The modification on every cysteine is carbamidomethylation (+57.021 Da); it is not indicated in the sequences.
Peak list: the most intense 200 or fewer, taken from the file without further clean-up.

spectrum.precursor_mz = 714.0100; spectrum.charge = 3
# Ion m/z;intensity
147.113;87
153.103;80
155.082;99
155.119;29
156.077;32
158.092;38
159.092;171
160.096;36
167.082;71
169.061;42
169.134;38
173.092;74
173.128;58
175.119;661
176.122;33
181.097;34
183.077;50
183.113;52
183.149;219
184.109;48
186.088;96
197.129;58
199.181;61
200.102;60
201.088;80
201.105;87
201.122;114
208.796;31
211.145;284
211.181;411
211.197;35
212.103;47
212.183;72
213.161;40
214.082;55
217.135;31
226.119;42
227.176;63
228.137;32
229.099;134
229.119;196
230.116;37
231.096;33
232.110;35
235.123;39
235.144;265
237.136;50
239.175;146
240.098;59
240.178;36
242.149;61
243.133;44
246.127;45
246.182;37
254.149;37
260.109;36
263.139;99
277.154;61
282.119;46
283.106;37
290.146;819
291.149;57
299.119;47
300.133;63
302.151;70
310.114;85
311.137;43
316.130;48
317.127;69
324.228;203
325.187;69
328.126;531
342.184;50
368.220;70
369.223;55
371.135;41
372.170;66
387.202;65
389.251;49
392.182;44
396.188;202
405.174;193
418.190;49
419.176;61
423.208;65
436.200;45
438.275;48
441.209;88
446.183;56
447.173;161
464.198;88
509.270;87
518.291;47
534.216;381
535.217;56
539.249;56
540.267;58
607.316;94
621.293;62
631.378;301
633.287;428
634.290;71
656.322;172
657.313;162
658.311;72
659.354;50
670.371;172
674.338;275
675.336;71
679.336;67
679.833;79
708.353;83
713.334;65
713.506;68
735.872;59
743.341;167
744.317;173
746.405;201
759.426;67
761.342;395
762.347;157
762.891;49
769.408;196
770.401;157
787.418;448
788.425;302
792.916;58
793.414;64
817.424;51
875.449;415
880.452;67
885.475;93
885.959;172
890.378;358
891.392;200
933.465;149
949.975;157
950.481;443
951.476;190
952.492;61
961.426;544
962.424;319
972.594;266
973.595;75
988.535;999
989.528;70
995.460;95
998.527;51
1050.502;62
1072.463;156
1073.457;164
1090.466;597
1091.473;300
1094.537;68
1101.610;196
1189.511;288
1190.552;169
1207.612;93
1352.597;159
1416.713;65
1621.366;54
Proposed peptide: QMGFPLIYVEAEQVEDDR at M+1
Conf.: 0.90
Formula: C94H143N23O32S
Backbone bonds with an ion: 15 of 17
Organism: Homo sapiens
Order not fixed by the main ion series: Q1-M2, P5-L6
Fragment annotation: 158.092 is y1-NH3, 173.092 is internal-EA-CO, 175.119 is y1, 176.122 is y1+i, 183.077 is internal-EA-H2O, 183.149 is internal-PL-CO, 199.181 is internal-LI-CO, 201.088 is internal-EA, 201.122 is internal-VE-CO, 211.145 is internal-PL, 227.176 is internal-LI, 228.137 is internal-QV, 229.119 is internal-VE, 232.110 is a2, 235.144 is internal-YV-CO, 260.109 is b2, 263.139 is internal-YV, 277.154 is internal-IY, 290.146 is y2, 291.149 is y2+i, 299.119 is b3-H2O, 302.151 is internal-GFP, 317.127 is b3, 324.228 is internal-PLI, 372.170 is y6-H2O^2, 392.182 is internal-YVE, 405.174 is y3, 436.200 is a4, 446.183 is b4-H2O, 447.173 is b4-NH3, 464.198 is b4, 534.216 is y4, 535.217 is y4+i, 633.287 is y5, 634.290 is y5+i, 656.322 is b6-H2O, 657.313 is b6-NH3, 658.311 is b6-NH3+i, 674.338 is b6, 675.336 is b6+i, 744.317 is y6-NH3, 759.426 is a7, 761.342 is y6, 762.347 is y6+i, 769.408 is b7-H2O, 787.418 is b7, 788.425 is b7+i, 890.378 is y7, 950.481 is b8, 951.476 is b8+i, 961.426 is y8, 962.424 is y8+i, 1072.463 is y9-H2O, 1073.457 is y9-H2O+i, 1090.466 is y9, 1091.473 is y9+i, 1352.597 is y11

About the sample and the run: Organism: Homo sapiens. Experimental condition: material: colon mucosa biopsy (sigmoid); clinical group: healthy control; method: nanoLC C18, Q Exactive Plus, positive DDA, label-free. The digesting enzyme was trypsin. Fragmentation method: HCD.